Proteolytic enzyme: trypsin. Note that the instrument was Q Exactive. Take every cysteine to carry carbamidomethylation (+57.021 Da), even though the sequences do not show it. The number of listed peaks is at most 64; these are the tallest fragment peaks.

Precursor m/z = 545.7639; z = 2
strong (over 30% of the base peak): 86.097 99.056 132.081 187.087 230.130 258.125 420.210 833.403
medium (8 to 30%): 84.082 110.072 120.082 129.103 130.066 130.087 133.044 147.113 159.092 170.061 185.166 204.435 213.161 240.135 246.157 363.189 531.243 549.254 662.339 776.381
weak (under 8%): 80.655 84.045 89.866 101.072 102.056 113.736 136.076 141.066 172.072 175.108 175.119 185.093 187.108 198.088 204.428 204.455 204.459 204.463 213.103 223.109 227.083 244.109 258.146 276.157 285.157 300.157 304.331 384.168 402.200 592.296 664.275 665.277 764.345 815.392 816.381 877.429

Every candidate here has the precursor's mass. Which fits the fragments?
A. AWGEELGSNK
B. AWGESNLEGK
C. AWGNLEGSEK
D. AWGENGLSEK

Final answer: C, AWGNLEGSEK. Totals of matched b and y ions: 4 for A, 4 for B, 9 for C and 6 for D.

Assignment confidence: 99%
Labelled peaks:
y1	147.113
y2	276.157
y3	363.189
y4	420.210
y5	549.254
y6	662.339
y7	776.381
y8	833.403
b2	258.125
y1-H2O	129.103
y1-NH3	130.087
y2-H2O	258.146
y4-H2O	402.200
y5-H2O	531.243
y8-H2O	815.392
y8-NH3	816.381
a2	230.130
internal-GN	172.072
internal-WG	244.109
internal-GNL	285.157
internal-LEG	300.157
immonium E-H2O	84.045
immonium K-NH3	84.082
immonium L/I	86.097
immonium E	102.056
immonium W	159.092